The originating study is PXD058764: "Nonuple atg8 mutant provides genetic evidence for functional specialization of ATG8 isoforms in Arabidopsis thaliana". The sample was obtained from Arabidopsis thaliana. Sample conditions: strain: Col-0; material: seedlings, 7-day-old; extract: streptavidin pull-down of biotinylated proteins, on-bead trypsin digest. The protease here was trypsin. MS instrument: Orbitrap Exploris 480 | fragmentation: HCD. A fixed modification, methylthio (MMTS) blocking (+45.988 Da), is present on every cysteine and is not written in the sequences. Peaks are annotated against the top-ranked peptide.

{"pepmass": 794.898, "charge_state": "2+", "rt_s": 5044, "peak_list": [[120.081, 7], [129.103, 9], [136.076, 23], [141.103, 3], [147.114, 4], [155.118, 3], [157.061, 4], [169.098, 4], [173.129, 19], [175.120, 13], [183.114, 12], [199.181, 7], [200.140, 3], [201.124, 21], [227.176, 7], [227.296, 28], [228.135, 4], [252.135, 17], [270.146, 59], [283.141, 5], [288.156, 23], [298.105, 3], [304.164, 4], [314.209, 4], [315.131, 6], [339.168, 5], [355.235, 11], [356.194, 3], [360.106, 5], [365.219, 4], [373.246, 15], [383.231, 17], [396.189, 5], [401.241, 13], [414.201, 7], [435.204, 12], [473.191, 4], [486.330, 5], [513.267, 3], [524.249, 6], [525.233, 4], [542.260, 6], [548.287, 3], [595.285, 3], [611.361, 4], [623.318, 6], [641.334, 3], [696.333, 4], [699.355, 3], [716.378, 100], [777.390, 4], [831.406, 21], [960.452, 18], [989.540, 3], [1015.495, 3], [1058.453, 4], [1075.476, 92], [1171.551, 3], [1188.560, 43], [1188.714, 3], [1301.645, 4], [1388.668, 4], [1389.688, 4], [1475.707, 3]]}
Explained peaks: 175.120 (y1), 304.164 (y2), 435.204 (y3), 548.287 (y4), 716.378 (y6), 831.406 (y7), 960.452 (y8), 1075.476 (y9), 1188.560 (y10), 1301.645 (y11), 1388.668 (y12), 1475.707 (y13), 201.124 (b2), 288.156 (b3), 401.241 (b4), 699.355 (y6-NH3), 1058.453 (y9-NH3), 183.114 (b2-H2O), 270.146 (b3-H2O), 383.231 (b4-H2O), 173.129 (a2), 373.246 (a4), 141.103 (internal PA-CO), 169.098 (internal PA), 199.181 (internal LL-CO), 227.176 (internal LL), 314.209 (internal SLL), 360.106 (internal N[Deamidated]ED), 473.191 (internal LN[Deamidated]ED)
Call: LSSLLN[Deamidated]EDPAIMER
Certainty: 0.99
Theoretical neutral mass: 1587.7814 Da; Intensity explained: 71%; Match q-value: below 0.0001; Measured neutral mass: 1587.781 Da